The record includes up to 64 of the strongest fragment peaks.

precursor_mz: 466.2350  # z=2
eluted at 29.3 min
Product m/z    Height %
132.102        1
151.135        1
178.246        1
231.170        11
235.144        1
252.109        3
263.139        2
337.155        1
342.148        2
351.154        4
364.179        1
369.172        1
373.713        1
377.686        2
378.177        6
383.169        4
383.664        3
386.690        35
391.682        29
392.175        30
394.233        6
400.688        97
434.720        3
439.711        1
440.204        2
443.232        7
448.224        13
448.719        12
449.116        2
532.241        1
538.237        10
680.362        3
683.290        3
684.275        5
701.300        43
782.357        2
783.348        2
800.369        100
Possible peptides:
- NHQGTYVL: 0.99
Backbone bonds with an ion: 4 of 7
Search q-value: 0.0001
Taxon: Homo sapiens
Precursor neutral mass: 930.455 Da
Residues whose order the peaks leave open: N1-H2, Q3-T5
What each peak is: 132.102 is y1+, 231.170 is y2+, 235.144 is internal YV-CO, 252.109 is b2+, 263.139 is internal YV, 342.148 is b6-H2O++, 351.154 is b6++, 391.682 is b7-H2O++, 392.175 is b7-NH3++, 394.233 is y3+, 400.688 is b7++, 538.237 is b5+, 680.362 is y6+, 683.290 is b6-H2O+, 684.275 is b6-NH3+, 701.300 is b6+, 782.357 is b7-H2O+, 783.348 is b7-NH3+, 800.369 is b7+

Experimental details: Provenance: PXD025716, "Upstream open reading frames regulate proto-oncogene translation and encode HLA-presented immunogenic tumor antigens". The sample is from Homo sapiens. Recorded for this sample: material: CD34-enriched hematopoietic progenitor cells from mobilized blood; clinical group: benign (no hematological malignancy); extract: HLA class I peptides (W6/32 immunoaffinity); method: nano-LC-MS/MS, Orbitrap Fusion Lumos, CID, positive. No protease digestion was performed before the peptides were measured. Acquired with CID fragmentation.